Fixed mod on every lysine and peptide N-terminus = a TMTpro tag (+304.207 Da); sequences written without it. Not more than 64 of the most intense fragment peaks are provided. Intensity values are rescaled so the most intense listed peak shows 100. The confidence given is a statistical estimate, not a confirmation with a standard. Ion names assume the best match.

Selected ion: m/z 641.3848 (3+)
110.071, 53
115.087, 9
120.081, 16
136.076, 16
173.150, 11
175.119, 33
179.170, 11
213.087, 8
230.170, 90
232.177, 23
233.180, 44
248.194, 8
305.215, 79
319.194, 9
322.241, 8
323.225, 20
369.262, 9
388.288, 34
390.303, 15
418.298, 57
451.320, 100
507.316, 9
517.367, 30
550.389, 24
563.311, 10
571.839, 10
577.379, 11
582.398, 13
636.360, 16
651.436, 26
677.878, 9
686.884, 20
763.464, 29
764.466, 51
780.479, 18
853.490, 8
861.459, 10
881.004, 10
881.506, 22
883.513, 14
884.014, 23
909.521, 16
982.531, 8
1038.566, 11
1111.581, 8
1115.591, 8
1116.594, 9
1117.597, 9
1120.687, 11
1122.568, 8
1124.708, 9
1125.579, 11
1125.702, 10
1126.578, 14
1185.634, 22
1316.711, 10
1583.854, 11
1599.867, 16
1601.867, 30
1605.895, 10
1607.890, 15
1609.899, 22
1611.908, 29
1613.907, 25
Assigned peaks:
451.32	y1 +K
550.39	y2 +V
651.44	y3 +T
780.48	y4 +E
909.52	y5 +E
1038.57	y6 +E
1185.63	y7 +F
369.26	b1++ +K
507.32	b3++ +FE
571.84	b4++ +E
636.36	b5++ +E
686.88	b6++ +T
677.88	b6-H2O++
120.08	imm(F)
305.22	whole tag
First choice: KFEEETVK, probability 0.99
Mods: only the fixed ones; Chemical formula: C69[13C]21H147N13[15N]6O25; Calculated mass: 1921.1342 Da; Matched intensity: 29%; Bonds covered: 7 of 7; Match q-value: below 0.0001; Species: Homo sapiens; Neutral mass: 1921.133 Da

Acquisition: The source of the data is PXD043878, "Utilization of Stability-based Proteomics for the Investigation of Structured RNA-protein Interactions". The specimen is from Homo sapiens. The peptides come from proteins digested with trypsin. Peptides were fragmented with HCD and the spectra were recorded on Orbitrap Exploris 480.